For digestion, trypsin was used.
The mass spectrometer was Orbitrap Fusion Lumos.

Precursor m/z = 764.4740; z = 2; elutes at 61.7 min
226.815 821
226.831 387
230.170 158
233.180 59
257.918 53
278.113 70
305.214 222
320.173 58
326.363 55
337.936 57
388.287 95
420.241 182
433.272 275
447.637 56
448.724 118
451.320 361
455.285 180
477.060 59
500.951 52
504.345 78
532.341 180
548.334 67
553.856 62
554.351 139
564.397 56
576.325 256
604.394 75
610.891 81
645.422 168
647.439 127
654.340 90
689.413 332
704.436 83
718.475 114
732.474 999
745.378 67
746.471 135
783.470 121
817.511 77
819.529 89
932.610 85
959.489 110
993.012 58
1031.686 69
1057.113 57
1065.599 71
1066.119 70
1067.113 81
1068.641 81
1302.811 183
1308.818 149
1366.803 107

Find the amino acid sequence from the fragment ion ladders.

With m/z 764.4740 and charge 2+, the precursor has a neutral mass of 1526.933 Da.

Here is the b series, read from the N-terminus and starting from a proton (1.007):
b1 433.272: +432.265 = Q with the terminal +304.21
b2 532.341: +99.069 = V
b3 645.422: +113.081 = L/I
b4 746.471: +101.049 = T
b5 817.511: +71.040 = A
How far from the last b ion to MH+ minus water? 692.42 = a gap, left open

Putting the steps together: [TMTpro]-QVLTA<gap 692.42>. This is not a full sequence. Any L could be I.

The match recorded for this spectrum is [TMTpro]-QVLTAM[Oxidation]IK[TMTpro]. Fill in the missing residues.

692.42 = M[Oxidation]IK[TMTpro] (calculated 692.422)
Whole peptide: calculated 1526.935 Da, measured 1526.933.

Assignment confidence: firm, 99%
Assignments: prec-CH4SO^2+ = 732.474; y1 = 451.320; b1 = 433.272; tag ion = 305.214; b2 = 532.341; b3 = 645.422; b4 = 746.471; y3-CH4SO = 647.439; a4 = 718.475; y5-CH4SO = 819.529; y6-CH4SO = 932.610; a2 = 504.345; b5 = 817.511; y7^2+ = 548.334; y2 = 564.397